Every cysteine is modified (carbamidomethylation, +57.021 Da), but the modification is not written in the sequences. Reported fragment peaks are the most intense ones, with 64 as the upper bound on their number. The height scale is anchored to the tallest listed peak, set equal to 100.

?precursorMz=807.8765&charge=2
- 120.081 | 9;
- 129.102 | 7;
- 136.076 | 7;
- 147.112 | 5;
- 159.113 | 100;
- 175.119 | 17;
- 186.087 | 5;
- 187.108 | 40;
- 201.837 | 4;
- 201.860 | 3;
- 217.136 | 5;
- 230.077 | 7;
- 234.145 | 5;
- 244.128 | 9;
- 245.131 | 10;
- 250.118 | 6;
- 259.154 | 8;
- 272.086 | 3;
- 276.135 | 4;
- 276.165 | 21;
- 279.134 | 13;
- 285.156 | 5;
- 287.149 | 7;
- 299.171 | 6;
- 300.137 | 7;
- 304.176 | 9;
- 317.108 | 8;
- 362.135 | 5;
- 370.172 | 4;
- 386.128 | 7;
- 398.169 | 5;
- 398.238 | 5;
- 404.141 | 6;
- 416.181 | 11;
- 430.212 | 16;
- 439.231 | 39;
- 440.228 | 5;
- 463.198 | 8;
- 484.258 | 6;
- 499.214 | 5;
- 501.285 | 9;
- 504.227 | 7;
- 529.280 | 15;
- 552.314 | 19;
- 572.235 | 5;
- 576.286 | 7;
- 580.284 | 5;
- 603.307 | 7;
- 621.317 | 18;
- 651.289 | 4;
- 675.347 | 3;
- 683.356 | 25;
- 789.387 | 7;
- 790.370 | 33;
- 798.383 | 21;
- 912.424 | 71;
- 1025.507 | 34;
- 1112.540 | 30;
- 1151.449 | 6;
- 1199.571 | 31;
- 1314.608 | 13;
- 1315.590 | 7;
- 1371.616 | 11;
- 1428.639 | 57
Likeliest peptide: SVGGDSSINDMLYTR
Confidence: 0.99
Calculated monoisotopic mass: 1613.7355 Da | Bonds covered: 13 of 14 | Protein: Glucose-methanol-choline oxidoreductase N-terminal domain-containing protein (PSYICH_LOCUS8376, A0A9P0CWK8) | Location: 153-167 | Taxon: Psylliodes chrysocephalus | Neutral mass: 1613.738 Da
Fragment assignments:
| m/z | ion |
|---|---|
| 159.113 | a2 |
| 912.424 | y7 |
| 1428.639 | y13 |
| 187.108 | b2 |
| 439.231 | y3 |
| 1025.507 | y8 |
| 1199.571 | y10 |
| 1112.540 | y9 |
| 683.356 | y5 |
| 276.165 | y2 |
| 798.383 | y6 |
| 552.314 | y4 |
| 175.119 | y1 |
| 1314.608 | y11 |
| 416.181 | b5 |
| 1371.616 | y12 |
| 245.131 | ML internal |
| 244.128 | b3 |
| 317.108 | GGDS internal |
| 230.077 | ND internal |
| 136.076 | imm Y |
| 217.136 | ML-CO internal |
| 398.169 | b5-H2O |
| 572.235 | b7-H2O |

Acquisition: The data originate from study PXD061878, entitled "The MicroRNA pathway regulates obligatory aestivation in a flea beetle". Sampled organism(s): Psylliodes chrysocephalus. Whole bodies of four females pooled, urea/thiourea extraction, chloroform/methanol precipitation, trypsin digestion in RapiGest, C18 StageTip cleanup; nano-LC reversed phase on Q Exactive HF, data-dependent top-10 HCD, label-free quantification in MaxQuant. Conditions of this sample: material: whole body, adult females (pool of 4). Proteins were cut into peptides with trypsin. Fragmentation type: HCD.